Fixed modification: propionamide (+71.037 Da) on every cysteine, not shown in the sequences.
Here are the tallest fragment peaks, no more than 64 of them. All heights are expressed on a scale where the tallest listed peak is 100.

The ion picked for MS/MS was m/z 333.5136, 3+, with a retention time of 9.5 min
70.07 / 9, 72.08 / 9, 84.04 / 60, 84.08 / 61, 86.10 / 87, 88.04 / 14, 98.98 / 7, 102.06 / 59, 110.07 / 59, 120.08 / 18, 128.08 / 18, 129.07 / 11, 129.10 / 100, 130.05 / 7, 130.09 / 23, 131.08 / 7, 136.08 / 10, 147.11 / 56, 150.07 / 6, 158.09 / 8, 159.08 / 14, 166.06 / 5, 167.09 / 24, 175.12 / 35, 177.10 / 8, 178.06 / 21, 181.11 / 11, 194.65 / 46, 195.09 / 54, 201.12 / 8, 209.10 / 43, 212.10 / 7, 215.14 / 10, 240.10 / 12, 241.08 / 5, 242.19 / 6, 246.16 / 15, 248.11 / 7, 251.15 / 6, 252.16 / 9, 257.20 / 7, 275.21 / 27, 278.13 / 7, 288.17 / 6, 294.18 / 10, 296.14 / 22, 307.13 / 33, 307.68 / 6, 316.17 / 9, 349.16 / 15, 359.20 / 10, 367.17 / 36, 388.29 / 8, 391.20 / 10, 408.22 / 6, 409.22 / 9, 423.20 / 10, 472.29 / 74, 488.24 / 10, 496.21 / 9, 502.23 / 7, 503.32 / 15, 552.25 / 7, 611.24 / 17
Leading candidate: HASAEDIKK
Estimated probability: 99%
Mods: none | Calculated mass: 997.5193 Da | Error: -0.3 ppm | Protein: DnaJ homolog subfamily B member 6 (DNAJB6, Q0III6) | Position in protein: 13-21 | Taxon: Bos taurus | Order taken from the database: H1-A2
Ion assignments:
70.07 / 9 (unassigned), 72.08 / 9 (unassigned), 84.04 / 60 (immonium E-H2O), 84.08 / 61 (immonium K-NH3), 86.10 / 87 (immonium L/I), 88.04 / 14 (immonium D), 98.98 / 7 (unassigned), 102.06 / 59 (immonium E), 110.07 / 59 (immonium H), 120.08 / 18 (unassigned), 128.08 / 18 (unassigned), 129.07 / 11 (unassigned), 129.10 / 100 (y1-H2O), 130.05 / 7 (unassigned), 130.09 / 23 (y1-NH3), 131.08 / 7 (unassigned), 136.08 / 10 (unassigned), 147.11 / 56 (y1), 150.07 / 6 (unassigned), 158.09 / 8 (unassigned), 159.08 / 14 (unassigned), 166.06 / 5 (unassigned), 167.09 / 24 (unassigned), 175.12 / 35 (unassigned), 177.10 / 8 (unassigned), 178.06 / 21 (unassigned), 181.11 / 11 (a2), 194.65 / 46 (y3++), 195.09 / 54 (unassigned), 201.12 / 8 (unassigned), 209.10 / 43 (b2), 212.10 / 7 (unassigned), 215.14 / 10 (unassigned), 240.10 / 12 (unassigned), 241.08 / 5 (unassigned), 242.19 / 6 (unassigned), 246.16 / 15 (unassigned), 248.11 / 7 (unassigned), 251.15 / 6 (unassigned), 252.16 / 9 (y4++), 257.20 / 7 (y2-H2O), 275.21 / 27 (y2), 278.13 / 7 (b3-H2O), 288.17 / 6 (unassigned), 294.18 / 10 (unassigned), 296.14 / 22 (b3), 307.13 / 33 (unassigned), 307.68 / 6 (y5-H2O++), 316.17 / 9 (unassigned), 349.16 / 15 (b4-H2O), 359.20 / 10 (unassigned), 367.17 / 36 (b4), 388.29 / 8 (y3), 391.20 / 10 (unassigned), 408.22 / 6 (unassigned), 409.22 / 9 (unassigned), 423.20 / 10 (unassigned), 472.29 / 74 (unassigned), 488.24 / 10 (unassigned), 496.21 / 9 (b5), 502.23 / 7 (unassigned), 503.32 / 15 (y4), 552.25 / 7 (unassigned), 611.24 / 17 (b6)

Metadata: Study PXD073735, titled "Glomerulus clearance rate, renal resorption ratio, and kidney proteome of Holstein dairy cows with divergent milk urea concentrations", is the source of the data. The sample is from Bos taurus. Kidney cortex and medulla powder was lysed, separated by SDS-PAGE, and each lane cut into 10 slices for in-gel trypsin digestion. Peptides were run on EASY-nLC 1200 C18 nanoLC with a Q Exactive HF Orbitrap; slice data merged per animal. Conditions of this sample: strain: German Holstein; material: kidney cortex and medulla; medium: total mixed ration, 15% crude protein. Protein digestion was performed with trypsin. MS used: Q Exactive HF.